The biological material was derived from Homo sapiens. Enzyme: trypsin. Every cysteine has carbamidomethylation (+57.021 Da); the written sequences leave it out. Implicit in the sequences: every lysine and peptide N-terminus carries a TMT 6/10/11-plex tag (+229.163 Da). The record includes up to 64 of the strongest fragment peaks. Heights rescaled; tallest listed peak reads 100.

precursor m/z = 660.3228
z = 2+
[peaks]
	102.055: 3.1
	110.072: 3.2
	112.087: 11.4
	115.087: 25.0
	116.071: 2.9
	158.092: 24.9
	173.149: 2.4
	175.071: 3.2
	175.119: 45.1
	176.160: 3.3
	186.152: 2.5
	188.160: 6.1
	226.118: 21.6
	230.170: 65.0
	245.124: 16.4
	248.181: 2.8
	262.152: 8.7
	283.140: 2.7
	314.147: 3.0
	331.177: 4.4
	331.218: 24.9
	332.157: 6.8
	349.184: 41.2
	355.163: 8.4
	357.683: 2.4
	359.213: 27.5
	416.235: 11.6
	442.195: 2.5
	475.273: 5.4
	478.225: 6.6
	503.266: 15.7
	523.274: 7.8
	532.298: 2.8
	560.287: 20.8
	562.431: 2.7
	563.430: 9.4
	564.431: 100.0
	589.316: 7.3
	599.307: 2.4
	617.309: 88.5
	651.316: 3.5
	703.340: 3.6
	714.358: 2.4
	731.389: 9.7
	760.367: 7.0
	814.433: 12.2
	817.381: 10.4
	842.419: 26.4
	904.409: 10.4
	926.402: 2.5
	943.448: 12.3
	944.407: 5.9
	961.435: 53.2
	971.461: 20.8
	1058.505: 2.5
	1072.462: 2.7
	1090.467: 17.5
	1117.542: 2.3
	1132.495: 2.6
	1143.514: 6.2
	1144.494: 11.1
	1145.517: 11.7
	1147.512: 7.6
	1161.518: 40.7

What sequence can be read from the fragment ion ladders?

With m/z 660.3228 and charge 2+, the precursor has a neutral mass of 1318.631 Da.

y fragments, read from the C-terminus, starting with one water and one proton (19.018):
y1 175.119: +156.101 = R
y2 262.152: +87.033 = S
y3 349.184: +87.032 = S
y4 478.225: +129.041 = E
y6 703.340: +225.115 = a gap, perhaps P + Q
y7 760.367: +57.027 = G
y8 817.381: +57.014 = G
y9 904.409: +87.028 = S
y10 961.435: +57.026 = G
The last y ion falls 358.20 short of MH+, which corresponds to E with the terminal +229.16

The b ions, taken from the N-terminus, build up from a proton (1.007):
b1 359.213: +358.206 = E with the terminal +229.16
b2 416.235: +57.022 = G
b3 503.266: +87.031 = S
b4 560.287: +57.021 = G
b5 617.309: +57.022 = G
b6 714.358: +97.049 = P
b7 842.419: +128.061 = Q
b8 971.461: +129.042 = E
b9 1058.505: +87.044 = S
b10 1145.517: +87.012 = S
Difference between MH+ less water and the last b ion: 156.11 = R

The spectrum is assigned to EGSGGPQESSR, calculated mass 1318.632 Da.

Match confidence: firm
Peak identities: 102.055 [immonium E] | 112.087 [immonium R-NH3] | 158.092 [y1-NH3] | 175.071 [internal SS] | 175.119 [y1] | 226.118 [internal PQ] | 230.170 [cleaved tag] | 245.124 [y2-NH3] | 262.152 [y2] | 283.140 [internal GPQ] | 331.177 [y3-H2O] | 331.218 [a1] | 332.157 [y3-NH3] | 349.184 [y3] | 355.163 [internal PQE] | 359.213 [b1] | 416.235 [b2] | 442.195 [internal PQES] | 475.273 [a3] | 478.225 [y4] | 503.266 [b3] | 560.287 [b4] | 589.316 [a5] | 599.307 [b5-H2O] | 617.309 [b5] | 651.316 [prec-H2O^2] | 703.340 [y6] | 714.358 [b6] | 760.367 [y7] | 817.381 [y8] | 842.419 [b7] | 904.409 [y9] | 944.407 [y10-NH3] | 961.435 [y10] | 971.461 [b8] | 1058.505 [b9] | 1145.517 [b10]